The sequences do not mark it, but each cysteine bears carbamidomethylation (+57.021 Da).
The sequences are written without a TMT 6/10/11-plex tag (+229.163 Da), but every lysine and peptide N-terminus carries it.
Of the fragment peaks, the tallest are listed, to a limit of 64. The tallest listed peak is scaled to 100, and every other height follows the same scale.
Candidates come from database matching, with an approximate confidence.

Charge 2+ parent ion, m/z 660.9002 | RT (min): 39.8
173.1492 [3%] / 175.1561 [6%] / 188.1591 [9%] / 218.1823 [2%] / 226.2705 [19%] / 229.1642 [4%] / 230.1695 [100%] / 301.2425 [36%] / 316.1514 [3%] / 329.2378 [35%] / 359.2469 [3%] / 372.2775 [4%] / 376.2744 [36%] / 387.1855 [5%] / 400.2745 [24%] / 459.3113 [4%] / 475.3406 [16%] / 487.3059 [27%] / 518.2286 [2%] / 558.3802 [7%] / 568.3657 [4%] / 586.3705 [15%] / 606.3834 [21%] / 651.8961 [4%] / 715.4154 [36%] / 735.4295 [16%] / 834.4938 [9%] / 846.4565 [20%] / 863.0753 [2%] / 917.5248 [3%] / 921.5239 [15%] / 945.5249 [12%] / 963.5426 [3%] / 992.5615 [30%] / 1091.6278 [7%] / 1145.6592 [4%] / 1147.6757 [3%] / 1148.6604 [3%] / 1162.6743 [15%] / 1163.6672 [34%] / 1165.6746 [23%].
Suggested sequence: VASVEMVK
Confidence: 99%
Theoretical neutral mass: 1319.7889 Da | Error: -2.3 ppm | Explained intensity: 77% | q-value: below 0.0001 | Taxon: Homo sapiens | Stretches of unproven order: none
Interpreted peaks: 230.1695 tag ion | 301.2425 a1 | 316.1514 int SVE | 329.2378 b1 | 359.2469 y1-NH3 | 372.2775 a2 | 376.2744 y1 | 387.1855 int ASVE | 400.2745 b2 | 459.3113 a3 | 475.3406 y2 | 487.3059 b3 | 558.3802 a4 | 568.3657 b4-H2O | 586.3705 b4 | 606.3834 y3 | 651.8961 prec-H2O++ | 715.4154 b5 | 735.4295 y4 | 834.4938 y5 | 846.4565 b6 | 917.5248 a7 | 921.5239 y6 | 945.5249 b7 | 992.5615 y7

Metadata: This one is from Homo sapiens. Sample details: strain: SaOS-2; material: osteosarcoma cells; tmt mix: MST4 overexpression and empty vector control, three replicates each. The proteins had been digested by trypsin. Measured on Orbitrap Fusion (HCD).